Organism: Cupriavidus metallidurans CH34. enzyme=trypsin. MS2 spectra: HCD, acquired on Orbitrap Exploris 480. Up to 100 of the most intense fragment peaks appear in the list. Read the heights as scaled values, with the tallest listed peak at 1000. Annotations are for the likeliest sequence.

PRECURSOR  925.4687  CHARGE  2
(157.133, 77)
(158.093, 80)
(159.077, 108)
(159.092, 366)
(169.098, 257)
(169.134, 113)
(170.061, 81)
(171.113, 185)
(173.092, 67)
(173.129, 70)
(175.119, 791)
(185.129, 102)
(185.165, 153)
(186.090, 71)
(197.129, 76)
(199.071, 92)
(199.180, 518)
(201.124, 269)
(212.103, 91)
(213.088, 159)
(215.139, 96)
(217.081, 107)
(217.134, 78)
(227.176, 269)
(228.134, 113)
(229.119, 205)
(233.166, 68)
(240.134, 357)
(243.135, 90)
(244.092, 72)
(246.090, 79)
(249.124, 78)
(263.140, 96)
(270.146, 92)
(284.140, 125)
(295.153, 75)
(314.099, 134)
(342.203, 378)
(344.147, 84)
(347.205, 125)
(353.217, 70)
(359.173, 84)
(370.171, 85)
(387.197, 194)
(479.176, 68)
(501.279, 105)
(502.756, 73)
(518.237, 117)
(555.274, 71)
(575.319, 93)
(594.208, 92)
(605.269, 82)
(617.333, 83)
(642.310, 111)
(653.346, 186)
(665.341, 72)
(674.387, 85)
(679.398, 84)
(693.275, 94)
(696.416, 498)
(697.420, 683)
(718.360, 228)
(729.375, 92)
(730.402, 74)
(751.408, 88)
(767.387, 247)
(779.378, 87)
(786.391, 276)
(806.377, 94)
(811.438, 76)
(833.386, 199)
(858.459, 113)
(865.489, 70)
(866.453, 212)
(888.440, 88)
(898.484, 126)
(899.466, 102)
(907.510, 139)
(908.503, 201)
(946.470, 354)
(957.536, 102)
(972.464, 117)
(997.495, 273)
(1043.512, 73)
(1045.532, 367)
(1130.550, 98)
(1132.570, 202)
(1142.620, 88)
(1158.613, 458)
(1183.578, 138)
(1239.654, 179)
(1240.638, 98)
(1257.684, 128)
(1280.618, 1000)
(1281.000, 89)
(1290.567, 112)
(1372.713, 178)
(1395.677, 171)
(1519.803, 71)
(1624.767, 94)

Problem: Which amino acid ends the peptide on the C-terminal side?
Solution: R, arginine.

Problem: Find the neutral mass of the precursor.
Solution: Evaluating 2 × (m/z − 1.00728) gives 1848.923 Da.

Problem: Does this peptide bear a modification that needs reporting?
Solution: No reportable modification.

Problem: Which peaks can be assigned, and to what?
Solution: [(158.093, "y1-NH3"), (159.092, "immonium W"), (175.119, "y1"), (199.180, "a2"), (227.176, "b2"), (342.203, "b3"), (344.147, "DID internal"), (653.346, "y5"), (767.387, "y6"), (866.453, "y7"), (997.495, "y8"), (1183.578, "y9"), (1280.618, "y10")]

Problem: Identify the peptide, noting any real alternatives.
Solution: LIDIDPWMVNPYFAR
Reliability: firm
Probable co-eluting peptide: DSEFDVLVLDISMPDR (2+), giving y3 387.197, b4 479.176, y4 518.237, b5 594.208, y5 605.269, b6 693.275, y6 718.360, y7 833.386, y8 946.470, y9 1045.532, y11 1257.684, y12 1372.713